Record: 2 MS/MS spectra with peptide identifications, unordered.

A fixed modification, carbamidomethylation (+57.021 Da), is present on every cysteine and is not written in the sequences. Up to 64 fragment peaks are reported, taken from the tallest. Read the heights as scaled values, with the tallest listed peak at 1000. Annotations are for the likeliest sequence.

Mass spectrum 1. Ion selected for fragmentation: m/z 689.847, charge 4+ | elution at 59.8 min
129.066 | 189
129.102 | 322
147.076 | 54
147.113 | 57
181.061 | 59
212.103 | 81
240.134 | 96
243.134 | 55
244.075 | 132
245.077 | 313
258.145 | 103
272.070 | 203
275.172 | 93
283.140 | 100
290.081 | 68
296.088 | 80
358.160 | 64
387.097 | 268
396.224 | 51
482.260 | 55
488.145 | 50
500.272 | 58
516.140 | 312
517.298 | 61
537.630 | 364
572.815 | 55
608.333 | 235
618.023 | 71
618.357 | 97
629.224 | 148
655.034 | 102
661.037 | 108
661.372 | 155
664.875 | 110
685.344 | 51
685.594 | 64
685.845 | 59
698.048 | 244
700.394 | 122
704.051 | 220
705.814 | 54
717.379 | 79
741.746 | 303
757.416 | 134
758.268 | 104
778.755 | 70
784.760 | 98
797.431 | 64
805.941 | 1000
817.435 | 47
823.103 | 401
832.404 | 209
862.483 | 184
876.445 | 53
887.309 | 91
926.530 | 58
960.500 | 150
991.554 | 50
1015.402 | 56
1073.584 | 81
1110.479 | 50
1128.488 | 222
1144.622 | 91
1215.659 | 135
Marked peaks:
129.10: y1-H2O
147.11: y1
212.10: int(PN)
243.13: int(EL)
245.08: int(DE)
258.15: y2-NH3
272.07: b2-H2O
275.17: y2
283.14: int(PNA)
290.08: b2
358.16: int(DEL)
387.10: b3-H2O
396.22: int(LPNA)
500.27: y4-NH3
516.14: b4-H2O
517.30: y4
537.63: y15+++
572.82: y10++
608.33: y11++
618.02: y17+++
618.36: y17+++ iso1
629.22: b5-H2O
661.04: y18+++
661.37: y18+++ iso1
664.88: y12++
685.34: parent-H2O++++
685.59: parent-NH3++++
685.85: parent-NH3++++ iso1
700.39: y13++
704.05: y19+++
705.81: b12-H2O++
717.38: y6
741.75: y20+++
757.42: y14++
758.27: b6-H2O
784.76: y21+++
797.43: y15-NH3++
805.94: y15++
823.10: y22+++
832.40: y7
862.48: y16++
876.45: y23+++
887.31: b7-H2O
926.53: y17++
960.50: y8
1015.40: b8-H2O
1073.58: y9
1128.49: b9-H2O
1144.62: y10
1215.66: y11
Top candidate: ECDELEEKLPNAIAALKDAELEQK
Match confidence: 0.99
Protein's organism: Caenorhabditis elegans
Precursor neutral mass: 2755.359 Da

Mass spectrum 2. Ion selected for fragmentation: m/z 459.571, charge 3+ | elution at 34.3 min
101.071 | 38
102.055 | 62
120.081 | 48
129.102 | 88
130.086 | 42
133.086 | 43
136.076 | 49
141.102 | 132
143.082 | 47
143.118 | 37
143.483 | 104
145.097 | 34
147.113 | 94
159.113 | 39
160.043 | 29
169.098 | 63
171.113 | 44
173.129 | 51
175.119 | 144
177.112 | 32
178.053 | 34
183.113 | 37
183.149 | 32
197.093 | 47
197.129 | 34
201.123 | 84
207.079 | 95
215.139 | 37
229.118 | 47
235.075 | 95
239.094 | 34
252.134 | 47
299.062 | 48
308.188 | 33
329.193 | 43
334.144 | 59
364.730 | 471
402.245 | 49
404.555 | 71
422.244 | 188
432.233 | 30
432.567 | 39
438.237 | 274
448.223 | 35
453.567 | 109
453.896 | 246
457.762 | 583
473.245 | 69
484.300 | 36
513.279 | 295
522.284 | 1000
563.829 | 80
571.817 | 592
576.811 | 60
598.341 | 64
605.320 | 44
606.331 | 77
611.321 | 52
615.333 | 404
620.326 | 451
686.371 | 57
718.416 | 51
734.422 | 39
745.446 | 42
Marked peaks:
102.06: immonium E
143.12: int(GL-CO)
171.11: int(GL)
175.12: y1
201.12: int(VE-CO)
207.08: a2
229.12: int(VE)
235.08: b2
308.19: y5++
334.14: b3
364.73: y6++
422.24: y7++
438.24: parent-CH4SO+++
453.57: parent-H2O+++
453.90: parent-NH3+++
457.76: y8++
484.30: y4-NH3
513.28: y9-H2O++
522.28: y9++
571.82: y10++
598.34: y5-NH3
606.33: y11-H2O++
615.33: y11++
Top candidate: M[Oxidation]SVEADINGLRR
Match confidence: 0.98
Protein's organism: Homo sapiens
Precursor neutral mass: 1375.691 Da

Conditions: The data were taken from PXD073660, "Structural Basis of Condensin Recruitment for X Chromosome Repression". Sampled organism(s): Caenorhabditis elegans. The protein sample was treated with trypsin for digestion. Instrument of acquisition: Orbitrap Ascend.